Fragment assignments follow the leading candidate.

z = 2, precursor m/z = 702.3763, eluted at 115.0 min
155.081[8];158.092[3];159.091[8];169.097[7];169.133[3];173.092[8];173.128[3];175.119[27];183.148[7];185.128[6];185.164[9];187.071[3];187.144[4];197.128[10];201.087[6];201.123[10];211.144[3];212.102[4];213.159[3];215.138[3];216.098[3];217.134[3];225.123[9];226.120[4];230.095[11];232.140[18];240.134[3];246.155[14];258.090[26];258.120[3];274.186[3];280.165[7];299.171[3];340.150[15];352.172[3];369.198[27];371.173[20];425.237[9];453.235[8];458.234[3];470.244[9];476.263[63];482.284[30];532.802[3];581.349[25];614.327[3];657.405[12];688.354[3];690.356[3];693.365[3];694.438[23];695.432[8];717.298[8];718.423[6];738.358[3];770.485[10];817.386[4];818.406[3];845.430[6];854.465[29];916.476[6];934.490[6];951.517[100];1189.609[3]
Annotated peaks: y1-NH3 (158.092); y1 (175.119); internal LP-CO (183.148); internal LV-CO (185.164); a2 (197.128); internal LP (211.144); internal LV (213.159); b2 (225.123); internal PC[+57.0215]-CO (230.095); y2 (232.140); internal PC[+57.0215] (258.090); b3 (340.150); y3-NH3 (352.172); y3 (369.198); internal LPC[+57.0215] (371.173); a4 (425.237); b4 (453.235); internal PC[+57.0215]LV (470.244); y8^2 (476.263); y4 (482.284); y9^2 (532.802); y5 (581.349); precursor-H2O^2 (693.365); y6 (694.438); y7 (854.465); y8-NH3 (934.490); y8 (951.517)
Potential peptides:
* [-17.0265]-QLDLPC[+57.0215]LVIHGR - almost certain, 99%
Modifications: cyclisation to pyroglutamate on the N-terminus and carbamidomethylation on C6 | Theoretical neutral mass: 1402.7391 Da | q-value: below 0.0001 | Protein's organism: Ruegeria pomeroyi | Neutral mass: 1402.738 Da | Order taken from the database: Q1-L2

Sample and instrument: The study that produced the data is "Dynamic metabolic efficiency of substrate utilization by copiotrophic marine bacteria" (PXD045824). Species listed for the study: Alteromonas macleodii and Ruegeria pomeroyi DSS-3. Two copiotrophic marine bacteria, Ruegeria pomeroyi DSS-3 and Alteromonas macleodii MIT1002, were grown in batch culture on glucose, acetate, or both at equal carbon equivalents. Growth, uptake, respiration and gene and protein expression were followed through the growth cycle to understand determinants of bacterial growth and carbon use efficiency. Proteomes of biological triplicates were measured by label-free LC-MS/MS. Sample details: strain: DSS-3; material: cells; medium: acetate. The digestion used trypsin. Mass spectrometer: Orbitrap Fusion.